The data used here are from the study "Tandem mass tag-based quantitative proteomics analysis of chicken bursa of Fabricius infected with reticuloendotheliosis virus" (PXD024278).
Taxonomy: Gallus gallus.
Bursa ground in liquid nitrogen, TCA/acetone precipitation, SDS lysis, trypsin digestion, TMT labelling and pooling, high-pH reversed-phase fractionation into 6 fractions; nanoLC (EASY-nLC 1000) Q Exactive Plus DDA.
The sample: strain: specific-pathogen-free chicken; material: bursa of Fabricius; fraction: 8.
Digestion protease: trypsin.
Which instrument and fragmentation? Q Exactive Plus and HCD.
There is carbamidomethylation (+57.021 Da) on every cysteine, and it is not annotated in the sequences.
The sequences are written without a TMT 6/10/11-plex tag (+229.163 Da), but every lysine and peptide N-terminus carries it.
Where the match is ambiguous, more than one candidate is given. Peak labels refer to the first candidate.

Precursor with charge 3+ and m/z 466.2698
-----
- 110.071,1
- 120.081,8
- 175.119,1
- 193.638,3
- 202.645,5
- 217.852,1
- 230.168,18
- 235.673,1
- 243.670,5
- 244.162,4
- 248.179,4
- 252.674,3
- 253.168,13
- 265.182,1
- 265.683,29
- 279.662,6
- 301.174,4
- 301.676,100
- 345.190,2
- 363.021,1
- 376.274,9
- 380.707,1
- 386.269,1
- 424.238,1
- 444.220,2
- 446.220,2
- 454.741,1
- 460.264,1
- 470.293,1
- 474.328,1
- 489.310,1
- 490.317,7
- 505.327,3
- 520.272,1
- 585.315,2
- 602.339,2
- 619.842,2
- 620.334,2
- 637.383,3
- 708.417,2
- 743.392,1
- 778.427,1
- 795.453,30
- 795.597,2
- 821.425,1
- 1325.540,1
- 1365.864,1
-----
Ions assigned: 301.676: b3++ | 795.453: y5 | 230.168: whole tag | 376.274: y1 | 120.081: immonium F | 490.317: y2 | 244.162: b2++ | 637.383: y3 | 193.638: b1++ | 345.190: b4++ | 708.417: y4 | 602.339: b3 | 585.315: b3-NH3 | 380.707: b5++ | 470.293: b2-NH3 | 386.269: b1 | 743.392: b5-NH3 | 460.264: precursor-H2O+++ | 778.427: y5-NH3
First choice: RTN[Deamidated]SAFNK
Certainty: 99%
Molecular formula: C55[13C]8H103N15[15N]2O18
Monoisotopic mass: 1395.7876 Da
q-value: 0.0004
Protein: Ribosomal protein L18 (Q6EE60)
Location: 25-32
Organism: Gallus gallus